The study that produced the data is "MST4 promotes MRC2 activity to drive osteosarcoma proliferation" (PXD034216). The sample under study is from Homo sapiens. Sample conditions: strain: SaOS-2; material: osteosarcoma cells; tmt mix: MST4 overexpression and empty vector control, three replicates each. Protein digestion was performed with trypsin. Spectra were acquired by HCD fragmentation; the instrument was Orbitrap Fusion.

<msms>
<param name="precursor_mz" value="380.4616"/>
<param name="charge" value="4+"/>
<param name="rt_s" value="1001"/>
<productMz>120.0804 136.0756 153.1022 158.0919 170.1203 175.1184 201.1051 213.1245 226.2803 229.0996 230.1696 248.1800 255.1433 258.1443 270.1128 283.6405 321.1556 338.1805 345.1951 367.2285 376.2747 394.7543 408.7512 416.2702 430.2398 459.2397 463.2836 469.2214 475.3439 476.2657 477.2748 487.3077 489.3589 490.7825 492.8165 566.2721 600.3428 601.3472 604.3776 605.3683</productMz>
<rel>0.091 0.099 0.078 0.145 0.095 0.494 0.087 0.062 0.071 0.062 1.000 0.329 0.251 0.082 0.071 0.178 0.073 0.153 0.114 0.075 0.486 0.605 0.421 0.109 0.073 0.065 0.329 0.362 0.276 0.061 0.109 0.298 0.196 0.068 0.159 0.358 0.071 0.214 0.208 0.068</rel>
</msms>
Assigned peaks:
| m/z | ion |
|---|---|
| 175.1184 | y(1) +R |
| 338.1805 | y(2) +Y |
| 469.2214 | y(3) +M |
| 566.2721 | y(4) +P |
| 283.6405 | y(4)²⁺ |
| 345.1951 | b(1) +[TMT6plex]-D |
| 459.2397 | b(2) +N |
| 408.7512 | b(3)²⁺ +K[TMT6plex] |
| 477.2748 | b(4)²⁺ +H |
| 158.0919 | y(1)-NH3 |
| 321.1556 | y(2)-NH3 |
| 136.0756 | immonium Y |
| 230.1696 | tag ion |
Hits:
  [TMT6plex]-DNK[TMT6plex]HPMYR 99%
Chemical formula: C61[13C]8H109N17[15N]2O17S | Calculated monoisotopic mass: 1517.8179 Da | Error: -0.4 ppm | Intensity explained: 44% | Cleavages seen: 7 of 7 | Neutral mass: 1517.817 Da